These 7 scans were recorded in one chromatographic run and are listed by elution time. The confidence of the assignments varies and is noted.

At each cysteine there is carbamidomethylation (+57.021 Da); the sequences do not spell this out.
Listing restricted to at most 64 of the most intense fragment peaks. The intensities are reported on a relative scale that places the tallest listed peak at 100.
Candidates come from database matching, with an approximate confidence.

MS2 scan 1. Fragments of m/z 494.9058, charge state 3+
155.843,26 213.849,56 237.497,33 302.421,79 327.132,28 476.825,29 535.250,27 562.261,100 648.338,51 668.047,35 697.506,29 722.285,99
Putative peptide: KNYELLCGDNTR (90%)
Molecular formula: C61H99N19O22S | Calculated monoisotopic mass: 1481.6933 Da | Precursor error: +1.5 ppm | Matched intensity: 47% | Backbone bonds with an ion: 4 of 11 | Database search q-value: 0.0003
Peaks accounted for: 562.261 [y5+]; 722.285 [y6+]; 648.338 [b5+]; 535.250 [b4+]

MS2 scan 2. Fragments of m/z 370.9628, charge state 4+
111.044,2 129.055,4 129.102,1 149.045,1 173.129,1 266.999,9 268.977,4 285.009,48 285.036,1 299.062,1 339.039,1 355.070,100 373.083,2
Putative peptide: KLYSLIGTTVIEGS (60%)
Peaks accounted for: nothing assigned

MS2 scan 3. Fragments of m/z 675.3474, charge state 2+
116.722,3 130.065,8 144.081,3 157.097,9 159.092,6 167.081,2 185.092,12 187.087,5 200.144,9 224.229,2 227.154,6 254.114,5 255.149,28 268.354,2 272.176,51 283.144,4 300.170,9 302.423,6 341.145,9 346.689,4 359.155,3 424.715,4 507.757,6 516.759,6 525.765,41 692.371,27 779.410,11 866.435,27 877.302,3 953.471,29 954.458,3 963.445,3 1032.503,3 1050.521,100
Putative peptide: WLPSSSPVTGYR (90%)
Molecular formula: C62H92N16O18 | Calculated monoisotopic mass: 1348.6776 Da | Precursor error: +2.0 ppm | Matched intensity: 77% | Backbone bonds with an ion: 5 of 11 | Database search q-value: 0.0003
Peaks accounted for: 1050.521 [y10+]; 272.176 [a2+]; 525.765 [y10++]; 953.471 [y9+]; 692.371 [y6+]; 866.435 [y8+]; 185.092 [internal PS]; 779.410 [y7+]; 300.170 [b2+]; 157.097 [internal PS-CO]; 159.092 [imm(W)]; 516.759 [y10-H2O++]; 424.715 [y8-H2O++]; 346.689 [y6++]; 1032.503 [y10-H2O+]; 359.155 [internal PSSS]; 167.081 [internal PS-H2O]

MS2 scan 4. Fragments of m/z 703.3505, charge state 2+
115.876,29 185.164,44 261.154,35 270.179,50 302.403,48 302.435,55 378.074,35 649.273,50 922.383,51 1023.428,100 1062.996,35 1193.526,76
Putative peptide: LVGITSWGEGCAR (90%)
Molecular formula: C60H96N18O19S | Calculated monoisotopic mass: 1404.6820 Da | Precursor error: +3.2 ppm | Matched intensity: 61% | Backbone bonds with an ion: 5 of 12 | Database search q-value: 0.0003
Peaks accounted for: 1023.428 [y9+]; 1193.526 [y11+]; 922.383 [y8+]; 270.179 [b3+]; 649.273 [y6+]; 185.164 [a2+]

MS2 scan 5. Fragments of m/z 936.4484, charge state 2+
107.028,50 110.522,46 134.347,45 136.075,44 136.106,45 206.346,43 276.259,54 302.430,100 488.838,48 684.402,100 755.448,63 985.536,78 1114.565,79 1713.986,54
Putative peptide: YFAGTM(ox)AEETAPAVLER (90%)
Molecular formula: C82H126N20O28S | Calculated monoisotopic mass: 1870.8771 Da | Precursor error: +2.7 ppm | Matched intensity: 43% | Backbone bonds with an ion: 4 of 16 | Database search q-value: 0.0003
Peaks accounted for: 684.402 [y6+]; 1114.565 [y10+]; 985.536 [y9+]; 755.448 [y7+]; 136.075 [imm(Y)]

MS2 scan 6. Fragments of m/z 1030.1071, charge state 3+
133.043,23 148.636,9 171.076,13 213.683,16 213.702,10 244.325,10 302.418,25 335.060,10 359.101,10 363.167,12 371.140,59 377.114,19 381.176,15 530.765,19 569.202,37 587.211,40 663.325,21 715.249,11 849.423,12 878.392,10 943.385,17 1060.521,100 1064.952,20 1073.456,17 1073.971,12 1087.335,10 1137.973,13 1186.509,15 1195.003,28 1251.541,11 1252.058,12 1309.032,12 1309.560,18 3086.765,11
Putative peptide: (pyro)-QVCTDINECETGQHNCVPNSVCINTR (90%)
Molecular formula: C121H194N40O47S4 | Calculated monoisotopic mass: 3087.2903 Da | Precursor error: +3.0 ppm | Matched intensity: 70% | Backbone bonds with an ion: 9 of 25 | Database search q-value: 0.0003
Peaks accounted for: 1060.521 [y9+]; 371.140 [b3+]; 587.211 [b5+]; 569.202 [b5-H2O+]; 1195.003 [y20++]; 133.043 [imm(C(cam))]; 663.325 [y5+]; 1064.952 [y18-NH3++]; 377.114 [internal CTD]; 530.765 [y9++]; 943.385 [b8+]; 1073.456 [y18++]; 1186.509 [y20-NH3++]; 1137.973 [y19++]; 849.423 [y7+]; 1251.541 [y21++]; 878.392 [y15++]; 359.101 [internal CTD-H2O]

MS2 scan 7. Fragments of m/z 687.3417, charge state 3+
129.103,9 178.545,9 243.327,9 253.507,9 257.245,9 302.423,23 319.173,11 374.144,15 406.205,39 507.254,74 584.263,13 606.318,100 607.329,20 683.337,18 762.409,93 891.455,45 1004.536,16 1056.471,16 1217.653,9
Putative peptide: GDSGGPLVCGGVLEGVVTSGSR (90%)
Molecular formula: C84H142N26O32S | Calculated monoisotopic mass: 2059.0004 Da | Precursor error: +1.4 ppm | Matched intensity: 81% | Backbone bonds with an ion: 10 of 21 | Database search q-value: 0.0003
Peaks accounted for: 606.318 [y6+]; 762.409 [y8+]; 507.254 [y5+]; 891.455 [y9+]; 406.205 [y4+]; 683.337 [b8+]; 1056.471 [b12+]; 1004.536 [y10+]; 584.263 [b7+]; 319.173 [y3+]; 1217.653 [y13+]

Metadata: Species: Homo sapiens. Sample conditions: material: synovial fluid. Digestion enzyme: trypsin. Mass spectrometer: Q Exactive HF-X. Fragmentation method: HCD.